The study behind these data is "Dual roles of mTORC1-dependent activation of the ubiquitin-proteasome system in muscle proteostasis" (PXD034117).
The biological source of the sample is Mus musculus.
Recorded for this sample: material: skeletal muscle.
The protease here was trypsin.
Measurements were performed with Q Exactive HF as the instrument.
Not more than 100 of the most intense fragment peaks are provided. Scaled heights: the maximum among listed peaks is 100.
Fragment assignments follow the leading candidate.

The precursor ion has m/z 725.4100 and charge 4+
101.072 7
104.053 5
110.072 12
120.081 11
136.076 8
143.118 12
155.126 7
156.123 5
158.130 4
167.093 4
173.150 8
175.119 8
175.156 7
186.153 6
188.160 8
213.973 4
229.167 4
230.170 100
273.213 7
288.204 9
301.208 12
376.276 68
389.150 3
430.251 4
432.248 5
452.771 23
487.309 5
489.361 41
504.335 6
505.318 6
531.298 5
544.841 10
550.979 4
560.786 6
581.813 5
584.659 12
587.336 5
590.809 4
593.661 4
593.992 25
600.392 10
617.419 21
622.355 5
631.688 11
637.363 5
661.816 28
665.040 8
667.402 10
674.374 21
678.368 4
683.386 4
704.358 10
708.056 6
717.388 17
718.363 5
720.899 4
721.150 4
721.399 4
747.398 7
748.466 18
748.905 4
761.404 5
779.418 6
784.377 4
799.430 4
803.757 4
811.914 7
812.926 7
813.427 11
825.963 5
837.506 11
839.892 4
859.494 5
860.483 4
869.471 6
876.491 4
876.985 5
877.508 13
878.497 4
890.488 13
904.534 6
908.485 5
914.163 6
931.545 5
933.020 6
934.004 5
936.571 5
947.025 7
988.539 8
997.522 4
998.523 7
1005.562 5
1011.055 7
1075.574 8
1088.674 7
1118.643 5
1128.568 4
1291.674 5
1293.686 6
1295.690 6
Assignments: [(376.276, "y1 +K(tmt)"), (489.361, "y2 +L"), (617.419, "y3 +Q"), (748.466, "y4 +M"), (877.508, "y5 +E"), (1005.562, "y6 +Q"), (1118.643, "y7 +L"), (933.020, "y11^2+"), (622.355, "y11^3+"), (301.208, "b1 +(tmt)-A"), (432.248, "b2 +M"), (904.534, "b4 +K(tmt)D"), (452.771, "b4^2+"), (581.813, "b6^2+ +EE"), (825.963, "b8^2+ +K(tmt)M"), (550.979, "b8^3+"), (890.488, "b9^2+ +E"), (593.992, "b9^3+"), (947.025, "b10^2+ +L"), (631.688, "b10^3+"), (1011.055, "b11^2+ +Q"), (674.374, "b11^3+"), (1075.574, "b12^2+ +E"), (717.388, "b12^3+"), (803.757, "b14^3+ +MQ"), (600.392, "y3-17"), (859.494, "y5-18"), (860.483, "y5-17"), (430.251, "y5-18^2+"), (988.539, "y6-17"), (273.213, "a1"), (720.899, "precursor-17^4+"), (389.150, "internal QEM"), (487.309, "internal EK(tmt)"), (101.072, "imm Q"), (104.053, "imm M"), (230.170, "intact tag"), (721.150, "precursor-17^4+ 13C"), (721.399, "precursor-17^4+ 13C2")]
Interpretation: (tmt)-AMK(tmt)DEEK(tmt)MELQEMQLK(tmt) picked at isotope +1 (0.90)
PTMs: a TMT 6/10/11-plex tag on the N-terminus, a TMT 6/10/11-plex tag on K3, a TMT 6/10/11-plex tag on K7 and a TMT 6/10/11-plex tag on K16 | Explained intensity: 56% | Cleavages seen: 13 of 15 | Observed mass: 2897.611 Da (M+1 peak)